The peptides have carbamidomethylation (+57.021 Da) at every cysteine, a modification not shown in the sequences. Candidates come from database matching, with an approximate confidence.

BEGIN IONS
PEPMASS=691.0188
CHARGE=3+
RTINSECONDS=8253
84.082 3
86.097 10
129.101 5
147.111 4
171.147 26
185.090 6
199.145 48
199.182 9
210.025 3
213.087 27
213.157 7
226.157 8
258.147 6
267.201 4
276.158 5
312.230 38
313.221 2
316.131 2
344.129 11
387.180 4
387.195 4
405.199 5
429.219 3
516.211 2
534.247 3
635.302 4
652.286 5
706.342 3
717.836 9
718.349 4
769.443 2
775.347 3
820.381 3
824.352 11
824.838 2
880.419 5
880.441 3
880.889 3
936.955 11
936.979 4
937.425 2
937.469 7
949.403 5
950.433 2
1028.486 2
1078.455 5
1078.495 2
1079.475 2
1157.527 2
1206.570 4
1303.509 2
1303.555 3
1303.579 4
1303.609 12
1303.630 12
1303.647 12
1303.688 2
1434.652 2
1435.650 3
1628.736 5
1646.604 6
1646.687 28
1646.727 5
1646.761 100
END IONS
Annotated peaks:
| m/z | ion |
|---|---|
| 147.111 | y1 +K |
| 276.158 | y2 +E |
| 405.199 | y3 +E |
| 534.247 | y4 +E |
| 635.302 | y5 +T |
| 706.342 | y6 +A |
| 820.381 | y7 +N |
| 949.403 | y8 +E |
| 1078.455 | y9 +E |
| 1206.570 | y10 +K |
| 1303.609 | y11 +P |
| 652.286 | y11++ |
| 1434.652 | y12 +M |
| 717.836 | y12++ |
| 775.347 | y13++ +D |
| 1646.727 | y14 +P |
| 880.419 | y15++ +I |
| 936.955 | y16++ +L |
| 199.145 | b2 +VV |
| 312.230 | b3 +L |
| 129.101 | y1-H2O |
| 258.147 | y2-H2O |
| 387.180 | y3-H2O |
| 1628.736 | y14-H2O |
| 171.147 | a2 |
| 185.090 | int PD-CO |
| 213.087 | int PD |
| 213.157 | int VL |
| 226.157 | int PK |
| 344.129 | int PDM |
| 387.195 | int KEE |
| 84.082 | imm K-NH3 |
| 86.097 | imm L/I |
| 718.349 | y12++ 13C |
| 937.469 | y16++ 13C |
| 1079.475 | y9 13C |
| 1435.650 | y12 13C |
Suggested sequence: VVLIPDMPKEENATEEEK
Certainty: 0.99
Monoisotopic mass: 2070.0191 Da
Error: +7.5 ppm
Order not fixed by the main ion series: none

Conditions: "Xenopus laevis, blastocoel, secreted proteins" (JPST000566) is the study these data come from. Sample source (organism): Xenopus laevis. The peptides result from digestion with trypsin.